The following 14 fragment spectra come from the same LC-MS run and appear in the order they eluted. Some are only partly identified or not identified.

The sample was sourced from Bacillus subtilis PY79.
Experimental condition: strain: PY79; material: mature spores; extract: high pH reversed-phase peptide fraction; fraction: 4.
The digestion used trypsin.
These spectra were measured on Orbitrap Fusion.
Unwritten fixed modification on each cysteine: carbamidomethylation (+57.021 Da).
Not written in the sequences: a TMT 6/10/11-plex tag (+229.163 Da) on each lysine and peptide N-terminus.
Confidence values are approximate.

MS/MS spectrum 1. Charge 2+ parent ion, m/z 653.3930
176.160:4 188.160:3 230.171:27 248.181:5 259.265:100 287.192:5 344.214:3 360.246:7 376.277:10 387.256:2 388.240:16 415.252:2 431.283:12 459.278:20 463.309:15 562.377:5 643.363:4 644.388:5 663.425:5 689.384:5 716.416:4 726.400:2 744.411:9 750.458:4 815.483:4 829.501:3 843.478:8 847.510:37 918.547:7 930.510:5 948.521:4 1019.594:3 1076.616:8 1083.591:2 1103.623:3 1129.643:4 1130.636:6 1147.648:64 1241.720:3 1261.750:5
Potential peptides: {"GTAPSTVSK": "high, 99%"}
Residues the ladder does not order: none
Assigned peaks: 230.17 whole tag, 287.19 b1, 360.25 a2, 376.28 y1, 388.24 b2, 415.25 y6-H2O(2+), 431.28 a3, 459.28 b3, 463.31 y2, 562.38 y3, 643.36 b5, 644.39 precursor-H2O(2+), 663.43 y4, 716.42 a6, 726.40 b6-H2O, 744.41 b6, 750.46 y5, 815.48 a7, 829.50 y6-H2O, 843.48 b7, 847.51 y6, 918.55 y7, 930.51 b8, 1019.59 y8

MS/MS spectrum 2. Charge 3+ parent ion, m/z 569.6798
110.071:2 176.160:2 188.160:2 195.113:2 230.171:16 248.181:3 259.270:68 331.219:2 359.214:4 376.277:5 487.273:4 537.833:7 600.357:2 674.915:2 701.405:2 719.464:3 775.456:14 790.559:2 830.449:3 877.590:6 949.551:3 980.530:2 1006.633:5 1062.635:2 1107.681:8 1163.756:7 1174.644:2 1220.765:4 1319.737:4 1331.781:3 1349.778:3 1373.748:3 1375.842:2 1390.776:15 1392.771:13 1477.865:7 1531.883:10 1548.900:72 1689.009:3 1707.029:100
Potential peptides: {"EQLTESGKK": "fairly high, 90%"}
Residues the ladder does not order: G7-K8
Assigned peaks: 230.17 whole tag, 331.22 a1, 359.21 b1, 376.28 y1, 487.27 b2, 600.36 b3, 674.92 y8(2+), 701.41 b4, 790.56 y3, 830.45 b5, 877.59 y4, 1006.63 y5, 1107.68 y6, 1220.77 y7, 1707.03 precursor

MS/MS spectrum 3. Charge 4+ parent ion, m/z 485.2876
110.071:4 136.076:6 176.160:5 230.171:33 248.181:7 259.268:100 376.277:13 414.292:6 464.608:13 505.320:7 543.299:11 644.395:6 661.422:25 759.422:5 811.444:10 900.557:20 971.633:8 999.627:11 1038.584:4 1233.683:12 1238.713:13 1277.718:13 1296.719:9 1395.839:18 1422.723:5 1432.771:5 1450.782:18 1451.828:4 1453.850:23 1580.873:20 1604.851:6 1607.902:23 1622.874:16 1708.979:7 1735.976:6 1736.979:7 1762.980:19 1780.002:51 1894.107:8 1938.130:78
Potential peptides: {"TPDKVYDREK": "high, 99%"}
Residues the ladder does not order: T1-D3, Y6-D7
Assigned peaks: 136.08 Y immonium, 230.17 whole tag, 376.28 y1, 505.32 y2, 543.30 b3, 644.40 y3-NH3, 661.42 y3, 759.42 y4-NH3, 900.56 b4, 971.63 a5, 999.63 b5, 1038.58 y6, 1277.72 b7, 1395.84 y7, 1938.13 precursor

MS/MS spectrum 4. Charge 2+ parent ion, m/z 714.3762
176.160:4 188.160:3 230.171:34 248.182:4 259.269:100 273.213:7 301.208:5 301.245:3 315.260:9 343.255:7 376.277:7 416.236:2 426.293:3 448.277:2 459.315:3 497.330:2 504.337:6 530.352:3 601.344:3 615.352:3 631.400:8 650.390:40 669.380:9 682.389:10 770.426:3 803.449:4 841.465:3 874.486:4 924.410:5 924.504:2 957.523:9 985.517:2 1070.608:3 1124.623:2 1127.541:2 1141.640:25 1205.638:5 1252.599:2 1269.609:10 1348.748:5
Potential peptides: {"AFCSGGDQK": "fairly high, 90%"}
Residues the ladder does not order: C3-D7
Assigned peaks: 230.17 whole tag, 273.21 a1, 301.21 b1, 376.28 y1, 448.28 b2, 504.34 y2, 924.41 b7, 1127.54 y8

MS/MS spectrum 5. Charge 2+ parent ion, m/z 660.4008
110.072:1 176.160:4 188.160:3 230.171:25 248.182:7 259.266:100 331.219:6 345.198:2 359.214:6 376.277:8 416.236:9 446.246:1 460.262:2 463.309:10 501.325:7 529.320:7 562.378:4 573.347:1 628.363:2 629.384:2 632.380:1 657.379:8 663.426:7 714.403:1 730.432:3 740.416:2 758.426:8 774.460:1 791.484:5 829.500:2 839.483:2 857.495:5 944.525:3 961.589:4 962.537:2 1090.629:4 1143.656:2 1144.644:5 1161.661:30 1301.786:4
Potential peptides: {"EGIQTVSK": "high, 99%"}
Residues the ladder does not order: none
Assigned peaks: 230.17 whole tag, 331.22 a1, 359.21 b1, 376.28 y1, 416.24 b2, 463.31 y2, 501.33 a3, 529.32 b3, 562.38 y3, 629.38 a4, 657.38 b4, 663.43 y4, 730.43 a5, 740.42 b5-H2O, 758.43 b5, 774.46 y5-NH3, 791.48 y5, 829.50 a6, 839.48 b6-H2O, 857.50 b6, 944.53 b7, 961.59 y7

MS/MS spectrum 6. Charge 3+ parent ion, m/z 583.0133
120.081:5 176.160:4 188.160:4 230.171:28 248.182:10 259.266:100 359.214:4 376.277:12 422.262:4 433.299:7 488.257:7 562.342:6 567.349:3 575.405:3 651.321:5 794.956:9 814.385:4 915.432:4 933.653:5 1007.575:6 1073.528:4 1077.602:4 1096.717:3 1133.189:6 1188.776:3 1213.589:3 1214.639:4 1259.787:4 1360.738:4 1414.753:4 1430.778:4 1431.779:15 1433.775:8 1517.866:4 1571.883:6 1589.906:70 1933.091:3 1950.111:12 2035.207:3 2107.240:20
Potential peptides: {"EEYYTVKK": "fairly high, 90%"}
Residues the ladder does not order: V6-K7
Assigned peaks: 230.17 whole tag, 359.21 b1, 376.28 y1, 488.26 b2, 651.32 b3, 814.39 b4, 915.43 b5, 933.65 y4, 1096.72 y5, 1259.79 y6

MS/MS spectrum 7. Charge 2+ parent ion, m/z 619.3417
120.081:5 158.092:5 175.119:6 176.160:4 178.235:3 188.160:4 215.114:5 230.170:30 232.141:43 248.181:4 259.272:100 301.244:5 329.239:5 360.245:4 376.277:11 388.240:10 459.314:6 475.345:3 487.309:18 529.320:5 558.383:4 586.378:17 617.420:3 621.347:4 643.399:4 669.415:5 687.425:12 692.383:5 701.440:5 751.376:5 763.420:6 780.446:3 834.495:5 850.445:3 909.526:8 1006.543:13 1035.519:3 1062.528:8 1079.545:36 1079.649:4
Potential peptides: {"GTVVTFGDGR": "high, 99%"}
Residues the ladder does not order: G1-T2, G7-D8
Assigned peaks: 120.08 F immonium, 158.09 y1-NH3, 175.12 y1, 215.11 y2-NH3, 230.17 whole tag, 232.14 y2, 360.25 a2, 388.24 b2, 459.31 a3, 487.31 b3, 558.38 a4, 586.38 b4, 669.42 b5-H2O, 687.43 b5, 751.38 y7, 834.50 b6, 850.45 y8, 1006.54 b8

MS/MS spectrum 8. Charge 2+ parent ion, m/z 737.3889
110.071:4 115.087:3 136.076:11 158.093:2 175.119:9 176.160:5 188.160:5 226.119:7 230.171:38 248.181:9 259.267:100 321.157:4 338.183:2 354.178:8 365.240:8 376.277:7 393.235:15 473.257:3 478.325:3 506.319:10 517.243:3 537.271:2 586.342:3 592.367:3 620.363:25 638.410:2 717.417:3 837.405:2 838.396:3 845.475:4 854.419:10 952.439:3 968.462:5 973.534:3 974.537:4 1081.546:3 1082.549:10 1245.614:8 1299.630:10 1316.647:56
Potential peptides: {"YLNPQQYYR": "high, 99%"}
Residues the ladder does not order: none
Assigned peaks: 136.08 Y immonium, 158.09 y1-NH3, 175.12 y1, 230.17 whole tag, 321.16 y2-NH3, 338.18 y2, 354.18 PQQ internal, 365.24 a1, 393.24 b1, 478.33 a2, 506.32 b2, 517.24 PQQY internal, 592.37 a3, 620.36 b3, 717.42 b4, 845.48 b5, 854.42 y6, 968.46 y7, 973.53 b6, 1081.55 y8

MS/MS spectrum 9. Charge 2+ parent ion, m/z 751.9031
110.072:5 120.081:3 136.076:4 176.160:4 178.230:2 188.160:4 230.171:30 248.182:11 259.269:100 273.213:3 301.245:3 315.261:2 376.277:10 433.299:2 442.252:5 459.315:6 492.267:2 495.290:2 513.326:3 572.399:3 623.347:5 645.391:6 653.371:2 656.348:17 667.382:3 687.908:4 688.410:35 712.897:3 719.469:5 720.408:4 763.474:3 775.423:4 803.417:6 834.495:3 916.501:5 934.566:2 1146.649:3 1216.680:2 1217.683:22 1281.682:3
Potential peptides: {"M[+15.9949]EVDFLM[+15.9949]K": "low, 60%"}
Assigned peaks: 120.08 F immonium, 230.17 whole tag, 376.28 y1, 442.25 b2-CH4SO, 459.32 y2-CH4SO, 572.40 y3-CH4SO, 656.35 b4-CH4SO, 719.47 y4-CH4SO, 803.42 b5-CH4SO, 834.50 y5-CH4SO, 916.50 b6-CH4SO

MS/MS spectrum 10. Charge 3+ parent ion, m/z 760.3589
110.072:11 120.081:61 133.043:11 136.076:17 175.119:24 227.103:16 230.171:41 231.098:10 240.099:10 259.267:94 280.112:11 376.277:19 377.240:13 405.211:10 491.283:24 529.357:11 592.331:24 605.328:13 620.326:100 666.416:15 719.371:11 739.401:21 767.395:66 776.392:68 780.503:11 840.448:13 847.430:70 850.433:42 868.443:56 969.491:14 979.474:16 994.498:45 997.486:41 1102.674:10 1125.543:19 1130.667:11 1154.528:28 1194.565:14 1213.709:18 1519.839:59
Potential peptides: {"FNEFTEQCFAGNSLTER": "high, 99%"}
Residues the ladder does not order: S13-L14, T15-E16
Assigned peaks: 120.08 F immonium, 133.04 C(cam) immonium, 175.12 y1, 230.17 whole tag, 231.10 TE internal, 377.24 b1, 405.21 y3, 491.28 b2, 592.33 a3, 605.33 y5, 620.33 b3, 719.37 y6, 739.40 a4, 767.40 b4, 776.39 y7, 840.45 a5, 847.43 y8, 850.43 b5-H2O, 868.44 b5, 969.49 a6, 979.47 b6-H2O, 994.50 y9, 997.49 b6, 1125.54 b7, 1154.53 y10

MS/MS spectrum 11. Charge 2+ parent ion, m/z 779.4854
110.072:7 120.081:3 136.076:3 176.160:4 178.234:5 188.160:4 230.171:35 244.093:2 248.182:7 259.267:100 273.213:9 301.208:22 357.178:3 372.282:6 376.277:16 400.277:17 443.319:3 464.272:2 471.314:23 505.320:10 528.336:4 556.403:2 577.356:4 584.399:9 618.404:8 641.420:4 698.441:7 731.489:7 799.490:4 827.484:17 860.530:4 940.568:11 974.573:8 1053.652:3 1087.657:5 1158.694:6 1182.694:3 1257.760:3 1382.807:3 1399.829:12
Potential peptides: {"AVAINELIEK": "high, 99%"}
Residues the ladder does not order: none
Assigned peaks: 230.17 whole tag, 244.09 NE internal, 273.21 a1, 301.21 b1, 357.18 INE internal, 372.28 a2, 376.28 y1, 400.28 b2, 443.32 a3, 471.31 b3, 505.32 y2, 556.40 a4, 584.40 b4, 618.40 y3, 698.44 b5, 731.49 y4, 799.49 a6, 827.48 b6, 860.53 y5, 940.57 b7, 974.57 y6, 1053.65 b8, 1087.66 y7, 1158.69 y8, 1182.69 b9, 1257.76 y9

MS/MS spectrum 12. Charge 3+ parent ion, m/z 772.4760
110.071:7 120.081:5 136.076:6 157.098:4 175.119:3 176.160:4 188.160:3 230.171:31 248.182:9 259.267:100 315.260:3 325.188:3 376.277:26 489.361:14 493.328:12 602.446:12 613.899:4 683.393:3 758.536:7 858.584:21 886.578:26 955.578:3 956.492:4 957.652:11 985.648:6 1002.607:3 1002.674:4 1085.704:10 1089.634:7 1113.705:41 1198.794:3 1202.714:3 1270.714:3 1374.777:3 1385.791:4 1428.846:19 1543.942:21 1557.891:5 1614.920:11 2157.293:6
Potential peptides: {"EKGLVQISDEGVLLK": "high, 99%"}
Residues the ladder does not order: E1-L4
Assigned peaks: 157.10 GV internal, 230.17 whole tag, 376.28 y1, 489.36 y2, 493.33 b5(2+), 602.45 y3, 613.90 b7(2+), 758.54 y5, 858.58 a4, 886.58 b4, 957.65 a5, 985.65 b5, 1002.61 y7, 1085.70 a6, 1089.63 y8, 1113.71 b6, 1202.71 y9, 1428.85 b9, 1557.89 b10, 1614.92 b11

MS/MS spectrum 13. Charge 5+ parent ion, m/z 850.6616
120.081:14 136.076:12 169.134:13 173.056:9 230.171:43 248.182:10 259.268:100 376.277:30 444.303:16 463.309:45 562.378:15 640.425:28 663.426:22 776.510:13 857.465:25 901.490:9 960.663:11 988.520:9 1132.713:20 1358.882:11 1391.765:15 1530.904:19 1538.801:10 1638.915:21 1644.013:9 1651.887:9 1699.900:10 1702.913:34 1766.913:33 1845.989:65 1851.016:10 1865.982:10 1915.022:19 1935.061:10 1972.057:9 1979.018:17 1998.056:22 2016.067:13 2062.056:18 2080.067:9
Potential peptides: {"TAM[+15.9949]ENLKEM[+15.9949]IDVNTIIGDPVETPDGSVILTVSK": "fairly high, 90%"}
Residues the ladder does not order: T1-M3, E4-E8, N13-D24, G25-I28
Assigned peaks: 230.17 whole tag, 376.28 y1, 463.31 y2, 562.38 y3, 663.43 y4, 776.51 y5, 1132.71 y9, 1391.77 b8, 1538.80 b9, 1651.89 b10, 1702.91 b11-CH4SO, 1766.91 b11, 1851.02 y30(2+), 1865.98 b12

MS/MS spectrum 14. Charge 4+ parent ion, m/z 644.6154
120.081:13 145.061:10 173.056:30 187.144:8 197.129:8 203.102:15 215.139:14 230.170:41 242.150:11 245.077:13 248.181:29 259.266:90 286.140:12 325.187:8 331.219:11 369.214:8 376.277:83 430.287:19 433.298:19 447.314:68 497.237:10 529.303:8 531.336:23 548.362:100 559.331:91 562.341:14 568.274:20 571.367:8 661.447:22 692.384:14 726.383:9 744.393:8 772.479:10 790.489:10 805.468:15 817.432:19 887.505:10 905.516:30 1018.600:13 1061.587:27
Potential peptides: {"LYEGIGQAIVQAADEILEGK": "fairly high, 90%"}
Residues the ladder does not order: L1-G4, G6-A8, I9-L17
Assigned peaks: 230.17 whole tag, 376.28 y1, 433.30 y2, 562.34 y3, 692.38 b4, 805.47 b5, 1061.59 b8